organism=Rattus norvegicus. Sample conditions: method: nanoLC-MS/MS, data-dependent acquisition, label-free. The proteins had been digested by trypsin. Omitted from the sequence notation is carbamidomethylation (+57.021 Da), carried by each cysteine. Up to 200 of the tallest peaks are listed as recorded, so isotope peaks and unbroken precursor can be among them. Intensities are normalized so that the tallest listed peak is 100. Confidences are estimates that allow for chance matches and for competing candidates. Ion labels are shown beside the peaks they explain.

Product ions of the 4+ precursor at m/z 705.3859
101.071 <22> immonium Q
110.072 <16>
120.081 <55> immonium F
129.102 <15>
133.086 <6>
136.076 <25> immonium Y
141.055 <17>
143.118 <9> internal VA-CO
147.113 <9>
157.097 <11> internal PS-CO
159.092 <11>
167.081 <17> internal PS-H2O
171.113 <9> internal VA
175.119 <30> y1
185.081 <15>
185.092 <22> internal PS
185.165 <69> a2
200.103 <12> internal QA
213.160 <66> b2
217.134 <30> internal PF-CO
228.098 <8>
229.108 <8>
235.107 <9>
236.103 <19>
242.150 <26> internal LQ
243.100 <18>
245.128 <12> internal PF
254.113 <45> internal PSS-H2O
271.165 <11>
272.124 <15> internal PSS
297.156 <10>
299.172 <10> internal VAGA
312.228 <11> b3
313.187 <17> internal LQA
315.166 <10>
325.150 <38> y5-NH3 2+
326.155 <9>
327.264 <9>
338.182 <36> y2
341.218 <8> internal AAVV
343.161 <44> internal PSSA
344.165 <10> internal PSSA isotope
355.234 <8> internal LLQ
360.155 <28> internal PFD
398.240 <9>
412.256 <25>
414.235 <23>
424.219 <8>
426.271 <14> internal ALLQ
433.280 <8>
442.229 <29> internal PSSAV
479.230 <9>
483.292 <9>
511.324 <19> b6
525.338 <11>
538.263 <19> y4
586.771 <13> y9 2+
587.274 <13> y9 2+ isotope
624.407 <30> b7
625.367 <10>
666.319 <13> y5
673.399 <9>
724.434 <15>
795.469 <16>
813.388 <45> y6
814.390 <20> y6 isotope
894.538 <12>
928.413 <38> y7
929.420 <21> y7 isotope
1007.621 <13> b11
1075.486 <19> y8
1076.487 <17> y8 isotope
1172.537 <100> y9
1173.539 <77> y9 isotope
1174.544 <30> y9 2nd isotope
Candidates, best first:
1. IVVAGALLQAAVVPSSAVPFDFQAEYR (prob. 0.99)
Mods: none
Calculated monoisotopic mass: 2817.5065 Da
Mass error: +2.8 ppm
Intensity explained: 77%
Bond coverage: 13 of 26
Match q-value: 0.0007
Protein's organism: Rattus norvegicus